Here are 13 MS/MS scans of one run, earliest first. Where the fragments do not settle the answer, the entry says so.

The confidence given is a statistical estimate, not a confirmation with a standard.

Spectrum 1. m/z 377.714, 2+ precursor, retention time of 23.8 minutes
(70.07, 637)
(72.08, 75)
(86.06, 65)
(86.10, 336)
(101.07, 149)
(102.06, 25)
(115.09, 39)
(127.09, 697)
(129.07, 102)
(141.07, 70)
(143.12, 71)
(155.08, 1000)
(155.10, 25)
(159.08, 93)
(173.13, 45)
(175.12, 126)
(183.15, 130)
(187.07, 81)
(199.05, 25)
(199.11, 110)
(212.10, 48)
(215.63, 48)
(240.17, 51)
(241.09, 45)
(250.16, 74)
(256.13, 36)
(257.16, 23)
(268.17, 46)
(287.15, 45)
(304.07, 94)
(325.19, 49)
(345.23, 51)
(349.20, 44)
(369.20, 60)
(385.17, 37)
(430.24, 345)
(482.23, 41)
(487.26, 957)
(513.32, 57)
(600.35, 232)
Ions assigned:
* 155.08 = b2
* 487.26 = y5
* 127.09 = a2
* 70.07 = immonium P
* 430.24 = y4
* 86.10 = immonium L/I
* 600.35 = y6
* 175.12 = y1
* 199.11 = internal PT
* 159.08 = internal TG
* 250.16 = b3-H2O
* 141.07 = internal TG-H2O
* 369.20 = p-NH3(2+)
* 240.17 = a3
* 325.19 = b4
* 215.63 = y4(2+)
* 268.17 = b3
* 349.20 = y7(2+)
* 256.13 = internal GPT
ID: GPIGPTGR, probability 0.98

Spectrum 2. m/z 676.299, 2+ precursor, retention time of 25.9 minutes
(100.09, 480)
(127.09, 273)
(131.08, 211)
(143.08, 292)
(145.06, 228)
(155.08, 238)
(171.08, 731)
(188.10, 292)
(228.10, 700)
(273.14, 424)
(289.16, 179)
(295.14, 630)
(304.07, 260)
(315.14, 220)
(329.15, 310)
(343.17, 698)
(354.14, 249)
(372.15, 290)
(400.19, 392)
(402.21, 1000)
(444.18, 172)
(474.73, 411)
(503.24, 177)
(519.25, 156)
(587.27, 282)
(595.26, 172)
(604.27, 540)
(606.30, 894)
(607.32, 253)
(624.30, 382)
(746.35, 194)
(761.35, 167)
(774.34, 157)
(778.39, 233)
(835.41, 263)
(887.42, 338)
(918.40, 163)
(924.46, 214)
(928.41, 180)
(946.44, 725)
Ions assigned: no ion series assigned
ID: unknown

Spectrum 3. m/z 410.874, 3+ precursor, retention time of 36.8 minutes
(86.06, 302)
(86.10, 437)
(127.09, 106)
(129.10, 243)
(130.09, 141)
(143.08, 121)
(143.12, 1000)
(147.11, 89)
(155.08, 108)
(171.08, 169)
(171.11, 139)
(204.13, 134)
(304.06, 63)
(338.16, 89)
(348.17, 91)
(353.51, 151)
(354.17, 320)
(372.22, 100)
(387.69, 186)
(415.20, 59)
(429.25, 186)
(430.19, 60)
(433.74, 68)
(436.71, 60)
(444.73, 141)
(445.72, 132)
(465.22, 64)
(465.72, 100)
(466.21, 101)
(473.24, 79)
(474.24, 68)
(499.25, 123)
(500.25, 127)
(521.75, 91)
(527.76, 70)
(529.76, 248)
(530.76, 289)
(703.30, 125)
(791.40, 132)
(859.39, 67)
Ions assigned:
* 143.12 = a2
* 86.10 = immonium L/I
* 354.17 = y10(3+)
* 530.76 = y10(2+)
* 129.10 = y1-H2O
* 429.25 = y4
* 130.09 = y1-NH3
* 171.11 = b2
* 372.22 = y3
* 521.75 = y10-H2O(2+)
* 147.11 = y1
* 859.39 = b9
ID: AVEGTALC(cam)GPQK, probability 0.85

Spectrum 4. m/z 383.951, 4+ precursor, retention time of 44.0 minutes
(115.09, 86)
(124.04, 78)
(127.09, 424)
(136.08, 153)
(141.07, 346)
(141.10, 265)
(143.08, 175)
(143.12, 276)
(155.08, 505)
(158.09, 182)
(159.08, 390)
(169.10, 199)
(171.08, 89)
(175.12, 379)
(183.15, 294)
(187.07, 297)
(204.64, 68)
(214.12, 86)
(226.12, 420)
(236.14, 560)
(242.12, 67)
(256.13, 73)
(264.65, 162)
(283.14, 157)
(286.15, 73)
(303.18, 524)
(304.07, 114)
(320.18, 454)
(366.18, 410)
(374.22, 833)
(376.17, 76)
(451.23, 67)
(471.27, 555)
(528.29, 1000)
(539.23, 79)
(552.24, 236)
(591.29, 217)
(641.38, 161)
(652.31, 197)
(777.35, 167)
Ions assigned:
* 528.29 = y6
* 374.22 = y4
* 236.14 = y5(2+)
* 471.27 = y5
* 303.18 = y3
* 155.08 = internal GP
* 127.09 = internal GP-CO
* 226.12 = internal GPA
* 159.08 = a2
* 175.12 = y1
* 187.07 = b2
* 141.10 = internal PA-CO
* 552.24 = b7-H2O
* 169.10 = internal PA
* 158.09 = y1-NH3
* 777.35 = b10-H2O
* 264.65 = y6(2+)
* 641.38 = y7
* 283.14 = internal GPAG
* 286.15 = y3-NH3
* 256.13 = internal TGP
* 451.23 = internal PAGPAG
ID: GETGPAGPAGPIGPAGAR, probability 0.90

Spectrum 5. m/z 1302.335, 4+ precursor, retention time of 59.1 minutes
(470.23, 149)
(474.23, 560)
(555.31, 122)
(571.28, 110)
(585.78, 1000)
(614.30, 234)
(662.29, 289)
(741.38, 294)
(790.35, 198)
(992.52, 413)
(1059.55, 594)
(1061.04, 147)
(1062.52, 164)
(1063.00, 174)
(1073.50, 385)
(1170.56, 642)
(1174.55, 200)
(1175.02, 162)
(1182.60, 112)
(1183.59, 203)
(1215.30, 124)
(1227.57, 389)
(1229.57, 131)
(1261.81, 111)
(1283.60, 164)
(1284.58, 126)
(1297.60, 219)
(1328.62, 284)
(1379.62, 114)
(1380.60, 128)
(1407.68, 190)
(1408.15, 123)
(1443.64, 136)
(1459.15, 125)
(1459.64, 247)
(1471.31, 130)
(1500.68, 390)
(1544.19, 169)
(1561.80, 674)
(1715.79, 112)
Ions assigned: no ion series assigned
ID: no peptide assigned

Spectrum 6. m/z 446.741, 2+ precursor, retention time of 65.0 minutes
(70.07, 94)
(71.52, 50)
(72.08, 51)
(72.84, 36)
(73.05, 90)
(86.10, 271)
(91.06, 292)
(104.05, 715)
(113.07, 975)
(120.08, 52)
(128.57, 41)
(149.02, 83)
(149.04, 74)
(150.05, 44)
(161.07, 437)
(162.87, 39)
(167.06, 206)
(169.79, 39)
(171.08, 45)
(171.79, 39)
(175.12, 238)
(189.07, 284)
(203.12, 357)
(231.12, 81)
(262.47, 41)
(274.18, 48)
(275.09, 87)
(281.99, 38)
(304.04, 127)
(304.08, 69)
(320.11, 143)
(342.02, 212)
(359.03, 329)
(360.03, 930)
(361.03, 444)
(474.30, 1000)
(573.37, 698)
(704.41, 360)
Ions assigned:
* 474.30 = y4
* 104.05 = immonium M
* 573.37 = y5
* 161.07 = a2
* 704.41 = y6
* 203.12 = internal MV-CO
* 189.07 = b2
* 86.10 = immonium L/I
* 175.12 = y1
* 320.11 = b3
* 231.12 = internal MV
* 72.08 = immonium V
* 274.18 = y2
ID: GMMVSLVR, probability 0.98

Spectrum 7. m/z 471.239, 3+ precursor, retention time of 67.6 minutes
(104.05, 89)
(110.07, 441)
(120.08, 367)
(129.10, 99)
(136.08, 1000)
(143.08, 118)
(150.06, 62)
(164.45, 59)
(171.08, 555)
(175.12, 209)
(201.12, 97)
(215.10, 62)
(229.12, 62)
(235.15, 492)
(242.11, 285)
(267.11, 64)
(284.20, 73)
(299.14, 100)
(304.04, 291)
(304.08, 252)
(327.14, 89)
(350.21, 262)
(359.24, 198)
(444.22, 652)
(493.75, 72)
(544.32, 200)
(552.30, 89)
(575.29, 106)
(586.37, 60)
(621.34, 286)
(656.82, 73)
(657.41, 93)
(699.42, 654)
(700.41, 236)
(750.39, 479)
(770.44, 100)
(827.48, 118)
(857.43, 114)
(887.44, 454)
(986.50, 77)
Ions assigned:
* 136.08 = immonium Y
* 444.22 = y7(2+)
* 235.15 = a2
* 750.39 = y6
* 887.44 = y7
* 110.07 = immonium H
* 120.08 = immonium F
* 621.34 = y5
* 175.12 = y1
* 359.24 = y3
* 575.29 = y9(2+)
* 299.14 = internal YY-CO
* 327.14 = internal YY
* 986.50 = y8
* 656.82 = y10(2+)
* 493.75 = y8(2+)
* 267.11 = internal HE
ID: VYYVHEFDALR, probability 0.99

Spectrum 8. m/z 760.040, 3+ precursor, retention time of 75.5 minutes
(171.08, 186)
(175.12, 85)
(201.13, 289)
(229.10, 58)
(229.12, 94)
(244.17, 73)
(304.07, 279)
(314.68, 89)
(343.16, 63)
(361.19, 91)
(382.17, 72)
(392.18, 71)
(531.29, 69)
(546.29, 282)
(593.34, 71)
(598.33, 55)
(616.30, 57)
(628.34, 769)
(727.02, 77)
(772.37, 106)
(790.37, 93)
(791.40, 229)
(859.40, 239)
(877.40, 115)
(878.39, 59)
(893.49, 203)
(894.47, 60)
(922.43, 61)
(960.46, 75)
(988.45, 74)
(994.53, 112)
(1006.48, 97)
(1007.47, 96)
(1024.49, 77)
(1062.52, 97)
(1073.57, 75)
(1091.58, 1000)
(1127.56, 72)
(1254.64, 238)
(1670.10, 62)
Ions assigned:
* 1091.58 = y10
* 546.29 = y10(2+)
* 859.40 = b8-H2O
* 1254.64 = y11
* 893.49 = y8
* 877.40 = b8
* 994.53 = y9
* 772.37 = b7-H2O
* 1006.48 = b9-H2O
* 1007.47 = b9-NH3
* 790.37 = b7
* 1024.49 = b9
* 1073.57 = y10-H2O
* 244.17 = y2
* 593.34 = y5
ID: QPVSTYNSFYPTSNVVYSPK, probability 0.90

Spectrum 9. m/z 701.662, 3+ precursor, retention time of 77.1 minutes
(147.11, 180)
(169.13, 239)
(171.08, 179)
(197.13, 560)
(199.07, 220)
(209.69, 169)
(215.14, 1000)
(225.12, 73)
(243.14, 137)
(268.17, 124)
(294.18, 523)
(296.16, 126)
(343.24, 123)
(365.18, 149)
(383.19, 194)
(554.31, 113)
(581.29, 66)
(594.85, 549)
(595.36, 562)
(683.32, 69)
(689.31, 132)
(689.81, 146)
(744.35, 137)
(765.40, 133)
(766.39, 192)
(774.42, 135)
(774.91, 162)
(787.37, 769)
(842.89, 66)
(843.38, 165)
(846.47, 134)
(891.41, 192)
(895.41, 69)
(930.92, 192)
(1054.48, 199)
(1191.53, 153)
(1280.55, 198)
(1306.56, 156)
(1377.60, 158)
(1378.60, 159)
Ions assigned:
* 215.14 = a2
* 787.37 = y13(2+)
* 197.13 = internal PV
* 294.18 = y2
* 169.13 = internal PV-CO
* 1054.48 = y8
* 383.19 = b4-H2O
* 930.92 = y16(2+)
* 891.41 = y7
* 147.11 = y1
* 843.38 = y14-NH3(2+)
* 1378.60 = y11+i
* 1377.60 = y11
* 1306.56 = y10
* 1191.53 = y9
* 689.81 = y11(2+)+i
* 243.14 = b2
* 744.35 = y6
* 689.31 = y11(2+)
* 296.16 = b3-H2O
* 225.12 = b2-H2O
* 895.41 = y15(2+)
* 842.89 = y14-H2O(2+)
* 581.29 = y5
ID: EIASEPVADHYFYTADFK, probability 0.99

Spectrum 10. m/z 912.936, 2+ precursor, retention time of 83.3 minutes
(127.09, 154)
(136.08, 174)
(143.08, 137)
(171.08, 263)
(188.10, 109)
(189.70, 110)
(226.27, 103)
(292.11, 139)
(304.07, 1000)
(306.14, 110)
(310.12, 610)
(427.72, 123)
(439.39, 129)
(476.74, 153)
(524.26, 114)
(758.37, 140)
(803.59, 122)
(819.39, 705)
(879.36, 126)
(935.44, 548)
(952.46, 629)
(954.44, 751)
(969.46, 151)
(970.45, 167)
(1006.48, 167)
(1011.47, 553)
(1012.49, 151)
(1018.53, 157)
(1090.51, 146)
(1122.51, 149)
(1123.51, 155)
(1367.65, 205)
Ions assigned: no ion series assigned
ID: unidentified

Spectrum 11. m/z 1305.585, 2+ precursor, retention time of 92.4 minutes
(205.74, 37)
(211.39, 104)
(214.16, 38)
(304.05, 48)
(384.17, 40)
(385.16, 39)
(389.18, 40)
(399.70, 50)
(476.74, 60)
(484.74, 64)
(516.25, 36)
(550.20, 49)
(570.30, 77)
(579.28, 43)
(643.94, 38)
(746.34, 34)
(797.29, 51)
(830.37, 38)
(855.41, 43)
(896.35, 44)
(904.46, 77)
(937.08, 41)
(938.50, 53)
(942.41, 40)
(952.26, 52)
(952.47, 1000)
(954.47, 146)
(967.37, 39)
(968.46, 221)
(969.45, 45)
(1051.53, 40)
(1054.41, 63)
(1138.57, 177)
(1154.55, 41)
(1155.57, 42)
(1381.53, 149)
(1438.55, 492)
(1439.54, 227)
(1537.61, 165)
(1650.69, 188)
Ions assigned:
* 1438.55 = y13
* 1650.69 = y15
* 1537.61 = y14
* 1381.53 = y12
* 1054.41 = y9
* 797.29 = y6
* 896.35 = y7
* 1155.57 = b11-NH3
* 384.17 = b3-H2O
* 389.18 = internal PFGS
* 385.16 = b3-NH3
* 967.37 = y8
* 214.16 = a2
ID: QIC(cam)PFGSGIIVGPDDSAVDMDEC(cam)K, probability 0.90

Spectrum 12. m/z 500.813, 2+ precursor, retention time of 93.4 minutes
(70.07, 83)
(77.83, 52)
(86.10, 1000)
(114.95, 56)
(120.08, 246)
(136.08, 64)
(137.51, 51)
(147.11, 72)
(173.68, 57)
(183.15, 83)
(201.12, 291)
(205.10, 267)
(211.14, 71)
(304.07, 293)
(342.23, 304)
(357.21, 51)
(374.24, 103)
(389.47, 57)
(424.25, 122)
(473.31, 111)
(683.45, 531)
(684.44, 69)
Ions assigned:
* 86.10 = immonium L/I
* 683.45 = y6
* 342.23 = y6(2+)
* 205.10 = b2
* 120.08 = immonium F
* 424.25 = internal PIVN
* 473.31 = y4
* 374.24 = y3
* 183.15 = internal LP-CO
* 70.07 = immonium P
* 147.11 = y1
* 211.14 = internal LP
* 357.21 = y3-NH3
ID: FGLPIVNLK, probability 0.85

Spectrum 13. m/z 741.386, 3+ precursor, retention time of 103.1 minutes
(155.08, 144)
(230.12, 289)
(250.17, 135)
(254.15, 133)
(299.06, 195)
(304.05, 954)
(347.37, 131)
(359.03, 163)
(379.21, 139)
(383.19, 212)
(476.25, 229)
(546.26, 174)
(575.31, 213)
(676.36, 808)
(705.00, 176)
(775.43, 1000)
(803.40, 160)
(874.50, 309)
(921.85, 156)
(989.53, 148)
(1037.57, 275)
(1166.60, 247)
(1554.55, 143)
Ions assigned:
* 775.43 = y7
* 676.36 = y6
* 874.50 = y8
* 230.12 = b2
* 1037.57 = y9
* 1166.60 = y10
* 476.25 = y4
* 575.31 = y5
* 383.19 = internal PGVE
* 546.26 = internal PGVEY
* 803.40 = b7
* 155.08 = internal PG
* 379.21 = y7-H2O(2+)
* 254.15 = internal PGV
ID: TQLTDLMPGVEYVVTVTAER, probability 0.90

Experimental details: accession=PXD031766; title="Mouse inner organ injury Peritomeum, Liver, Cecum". Sample organism: Mus musculus. The study asks how internal organs heal injuries, tracing preexisting extracellular matrix labeled with NHS-biotin (EZ-LINK) on the mesothelial surface of peritoneum, liver and cecum. Twenty-four hours after injury at a site distant from the label, labeled matrix from the original patch and from the wound was pulled down and analysed by proteomics to compare organ-specific matrix composition. The sample: strain: C57BL/6J; genotype: wild type; material: peritoneum; site: original labeled patch; treatment: surface matrix labeling with NHS-biotin and distant injury; time: 24 hours post injury; extract: streptavidin pulldown of biotin-labeled matrix. For digestion, trypsin was used. Measured on Q Exactive HF (HCD).